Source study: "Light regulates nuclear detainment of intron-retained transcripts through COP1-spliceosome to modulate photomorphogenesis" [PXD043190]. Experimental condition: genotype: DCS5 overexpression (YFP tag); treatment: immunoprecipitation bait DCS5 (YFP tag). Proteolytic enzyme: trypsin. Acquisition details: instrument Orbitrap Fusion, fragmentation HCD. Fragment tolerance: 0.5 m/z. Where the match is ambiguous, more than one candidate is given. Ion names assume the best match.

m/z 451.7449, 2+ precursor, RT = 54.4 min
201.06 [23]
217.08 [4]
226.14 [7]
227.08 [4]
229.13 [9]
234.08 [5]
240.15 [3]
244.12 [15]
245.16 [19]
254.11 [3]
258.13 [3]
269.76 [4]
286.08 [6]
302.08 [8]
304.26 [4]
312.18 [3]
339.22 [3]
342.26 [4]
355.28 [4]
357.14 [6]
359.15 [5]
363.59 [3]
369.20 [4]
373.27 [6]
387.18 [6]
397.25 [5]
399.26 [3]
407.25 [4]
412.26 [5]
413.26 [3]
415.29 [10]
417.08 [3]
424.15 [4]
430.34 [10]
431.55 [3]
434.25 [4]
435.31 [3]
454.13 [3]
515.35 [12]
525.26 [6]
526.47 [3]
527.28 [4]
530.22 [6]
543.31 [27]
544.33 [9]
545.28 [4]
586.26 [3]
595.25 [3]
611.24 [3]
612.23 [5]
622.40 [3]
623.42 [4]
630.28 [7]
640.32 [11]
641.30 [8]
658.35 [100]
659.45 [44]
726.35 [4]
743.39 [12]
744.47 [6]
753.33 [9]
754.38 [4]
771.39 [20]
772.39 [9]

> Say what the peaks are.
245.16 is y2 | 244.12 is b2 | 373.27 is b3 | 430.34 is b4 | 543.31 is b5 | 658.35 is b6 | 771.39 is b7 | 342.26 is y3-H2O | 226.14 is b2-H2O | 355.28 is b3-H2O | 412.26 is b4-H2O | 525.26 is b5-H2O | 640.32 is b6-H2O | 753.33 is b7-H2O | 515.35 is a5 | 743.39 is a7 | 544.33 is b5 iso1 | 772.39 is b7 iso1

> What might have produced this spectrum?
KDEGIDLL - 99%

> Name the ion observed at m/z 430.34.
m/z 430.34 is labelled b4, which refers to the first 4 residues (KDEG), charge 1+.

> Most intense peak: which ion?
m/z 658.35 is due to b6, that is, the first 6 residues (KDEGID), charge 1+.

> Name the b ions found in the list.
b2, b3, b4, b5, b6 and b7.

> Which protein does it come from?
Heat shock 70 kDa protein 7, chloroplastic (HSP70-7, Q9LTX9), residues 317 to 324; the same sequence is also encoded elsewhere (other genes: 4).